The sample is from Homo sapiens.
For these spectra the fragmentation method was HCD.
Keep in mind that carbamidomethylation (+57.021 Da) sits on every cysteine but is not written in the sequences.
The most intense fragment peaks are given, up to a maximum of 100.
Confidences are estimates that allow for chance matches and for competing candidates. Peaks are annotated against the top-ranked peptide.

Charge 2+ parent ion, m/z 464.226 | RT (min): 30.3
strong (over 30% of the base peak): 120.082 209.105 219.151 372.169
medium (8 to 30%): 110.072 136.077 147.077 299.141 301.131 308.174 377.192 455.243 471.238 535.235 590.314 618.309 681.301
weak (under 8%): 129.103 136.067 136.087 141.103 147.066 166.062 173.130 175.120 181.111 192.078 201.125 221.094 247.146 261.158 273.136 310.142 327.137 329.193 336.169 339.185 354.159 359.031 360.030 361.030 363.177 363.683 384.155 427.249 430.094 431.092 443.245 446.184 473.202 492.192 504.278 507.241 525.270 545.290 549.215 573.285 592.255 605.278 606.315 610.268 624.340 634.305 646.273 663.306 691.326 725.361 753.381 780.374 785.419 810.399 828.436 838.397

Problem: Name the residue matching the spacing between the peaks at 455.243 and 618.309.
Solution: Peak-to-peak difference 163.066; matches tyrosine (Y), residue mass 163.063.

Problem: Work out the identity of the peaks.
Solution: y2+ +GA at 147.08; y3+ +Y at 310.14; y4+ +Y at 473.20; y5+ +H at 610.27; y6+ +A at 681.30; y7+ +V at 780.37; b2+ +FV at 247.15; b4+ +AH at 455.24; b5+ +Y at 618.31; b7+ +YG at 838.40; a2+ at 219.15; a4+ at 427.25; a5+ at 590.31; a7+ at 810.40; internal-AH-CO at 181.11; internal-AH at 209.11; internal-YG at 221.09; internal-HY-CO at 273.14; internal-YY-CO at 299.14; internal-HY at 301.13; internal-VAH at 308.17; internal-YY at 327.14; internal-AHY at 372.17; internal-VAHY at 471.24; internal-AHYY at 535.24; imm. H at 110.07; imm. F at 120.08; imm. Y at 136.08

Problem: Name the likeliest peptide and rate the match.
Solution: FVAHYYGA, very strong

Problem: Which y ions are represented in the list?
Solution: y2, y3, y4, y5, y6 and y7.